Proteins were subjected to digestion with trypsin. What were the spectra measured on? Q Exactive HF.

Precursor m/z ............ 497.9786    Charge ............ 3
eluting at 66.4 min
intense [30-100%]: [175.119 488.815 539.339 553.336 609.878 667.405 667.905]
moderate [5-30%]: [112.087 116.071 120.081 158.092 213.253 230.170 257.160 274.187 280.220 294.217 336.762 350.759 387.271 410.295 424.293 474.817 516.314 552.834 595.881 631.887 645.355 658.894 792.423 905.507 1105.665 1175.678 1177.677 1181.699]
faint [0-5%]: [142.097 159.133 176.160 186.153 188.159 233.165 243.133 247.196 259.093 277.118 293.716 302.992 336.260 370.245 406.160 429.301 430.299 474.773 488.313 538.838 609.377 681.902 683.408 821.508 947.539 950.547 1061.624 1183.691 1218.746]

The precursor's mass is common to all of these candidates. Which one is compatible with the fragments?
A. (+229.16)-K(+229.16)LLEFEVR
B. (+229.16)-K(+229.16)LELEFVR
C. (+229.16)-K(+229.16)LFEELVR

C, that is, (+229.16)-K(+229.16)LFEELVR. Count the b and y ions that match: 8 for A, 8 for B and 15 for C.

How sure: 0.99
Peak assignments:
mz,ion
112.09,immonium R-NH3
120.08,immonium F
158.09,y_1-NH3
175.12,y_1
230.17,intact tag
243.13,internal EL
257.16,y_2-NH3
259.09,internal EE
274.19,y_2
277.12,internal FE
294.22,b_1++
350.76,b_2++
370.25,y_3-NH3
387.27,y_3
406.16,internal FEE
424.29,b_3++
488.82,b_4++
516.31,y_4
553.34,b_5++
609.88,b_6++
645.36,y_5
792.42,y_6
905.51,y_7
1105.67,b_5
1218.75,b_6